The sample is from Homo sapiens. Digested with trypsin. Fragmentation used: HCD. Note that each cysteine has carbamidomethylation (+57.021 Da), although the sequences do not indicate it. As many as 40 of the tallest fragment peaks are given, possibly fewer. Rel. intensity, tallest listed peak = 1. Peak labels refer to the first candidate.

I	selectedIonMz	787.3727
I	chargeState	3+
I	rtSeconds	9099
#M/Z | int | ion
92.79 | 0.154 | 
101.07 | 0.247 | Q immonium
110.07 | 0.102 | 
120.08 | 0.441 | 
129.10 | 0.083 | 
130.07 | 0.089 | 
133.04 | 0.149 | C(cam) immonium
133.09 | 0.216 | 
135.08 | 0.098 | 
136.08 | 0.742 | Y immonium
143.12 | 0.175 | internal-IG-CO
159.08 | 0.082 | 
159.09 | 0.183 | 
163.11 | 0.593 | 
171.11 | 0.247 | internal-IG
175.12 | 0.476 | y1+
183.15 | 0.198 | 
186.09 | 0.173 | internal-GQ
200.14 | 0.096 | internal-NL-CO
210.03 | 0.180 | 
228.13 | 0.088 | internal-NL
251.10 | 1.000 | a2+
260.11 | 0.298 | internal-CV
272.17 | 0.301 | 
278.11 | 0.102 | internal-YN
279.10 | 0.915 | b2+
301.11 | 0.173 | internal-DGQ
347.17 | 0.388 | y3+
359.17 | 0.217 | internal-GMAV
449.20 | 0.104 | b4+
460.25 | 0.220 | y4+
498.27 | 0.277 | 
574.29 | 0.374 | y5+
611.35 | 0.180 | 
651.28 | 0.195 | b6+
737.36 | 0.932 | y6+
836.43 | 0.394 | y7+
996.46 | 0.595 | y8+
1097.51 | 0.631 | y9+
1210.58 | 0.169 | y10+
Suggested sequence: DYIGMAVVDGQLTCVYNLGDR selected as M+1 [0.90]
Mods: only the fixed ones
Cleavages seen: 12 of 20
Precursor neutral mass: 2359.096 Da (M+1 peak)
Residues whose order the peaks leave open: D1-Y2, I3-G4, M5-A6, V7-Q11, G19-D20